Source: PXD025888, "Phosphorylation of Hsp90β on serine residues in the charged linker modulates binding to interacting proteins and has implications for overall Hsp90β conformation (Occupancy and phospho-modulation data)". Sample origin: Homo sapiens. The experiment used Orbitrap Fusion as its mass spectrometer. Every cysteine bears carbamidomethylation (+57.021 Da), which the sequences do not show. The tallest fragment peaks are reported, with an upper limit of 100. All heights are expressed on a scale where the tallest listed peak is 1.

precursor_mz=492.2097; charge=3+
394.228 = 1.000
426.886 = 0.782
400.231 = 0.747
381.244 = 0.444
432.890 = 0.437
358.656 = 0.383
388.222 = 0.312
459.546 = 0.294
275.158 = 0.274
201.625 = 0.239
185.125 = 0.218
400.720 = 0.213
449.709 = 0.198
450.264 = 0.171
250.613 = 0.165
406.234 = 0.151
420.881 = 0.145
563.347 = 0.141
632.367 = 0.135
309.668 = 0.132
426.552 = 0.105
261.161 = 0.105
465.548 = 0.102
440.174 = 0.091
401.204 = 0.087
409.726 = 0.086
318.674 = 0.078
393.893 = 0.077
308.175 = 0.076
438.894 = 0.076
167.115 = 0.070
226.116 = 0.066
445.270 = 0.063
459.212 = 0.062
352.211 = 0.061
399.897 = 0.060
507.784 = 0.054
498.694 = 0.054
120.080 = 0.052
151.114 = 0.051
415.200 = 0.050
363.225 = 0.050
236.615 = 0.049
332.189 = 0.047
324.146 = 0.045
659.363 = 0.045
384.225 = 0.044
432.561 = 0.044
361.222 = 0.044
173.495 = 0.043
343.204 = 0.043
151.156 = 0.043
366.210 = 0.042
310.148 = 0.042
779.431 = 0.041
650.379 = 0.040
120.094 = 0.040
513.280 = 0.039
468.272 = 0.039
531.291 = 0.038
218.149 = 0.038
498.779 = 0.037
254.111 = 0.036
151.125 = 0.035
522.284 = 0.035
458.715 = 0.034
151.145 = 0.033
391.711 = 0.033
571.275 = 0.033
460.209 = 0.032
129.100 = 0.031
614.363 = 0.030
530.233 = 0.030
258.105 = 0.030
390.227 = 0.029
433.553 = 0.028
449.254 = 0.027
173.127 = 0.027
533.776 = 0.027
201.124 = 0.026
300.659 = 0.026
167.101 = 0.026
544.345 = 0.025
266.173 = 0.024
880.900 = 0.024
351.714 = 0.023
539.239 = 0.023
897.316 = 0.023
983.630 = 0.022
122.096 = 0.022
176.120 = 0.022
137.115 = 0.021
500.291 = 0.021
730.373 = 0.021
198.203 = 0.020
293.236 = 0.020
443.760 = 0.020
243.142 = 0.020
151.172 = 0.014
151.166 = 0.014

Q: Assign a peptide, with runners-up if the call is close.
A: R(+10.01)R(+10.01)S(+79.97)FS(+79.97)IS(+79.97)PVR(+10.01) [0.99]

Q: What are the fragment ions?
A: 185.125: y1; 381.244: y3; 167.115: b2^2; 250.613: b3^2; 324.146: b4^2; 450.264: y4-H3PO4; 530.233: y4-H2O; 563.347: y5-H3PO4; 201.625: b3-H3PO4^2; 275.158: b4-H3PO4^2; 358.656: b5-H3PO4^2; 415.200: b6-H3PO4^2; 498.694: b7-H3PO4^2; 459.546: p-H3PO4^3; 120.080: Imm-F

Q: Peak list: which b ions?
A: b2, b3 and b4.

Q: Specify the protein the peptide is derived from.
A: Protein SON (SON, P18583), residues 2007 to 2016.

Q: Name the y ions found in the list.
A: y1 and y3.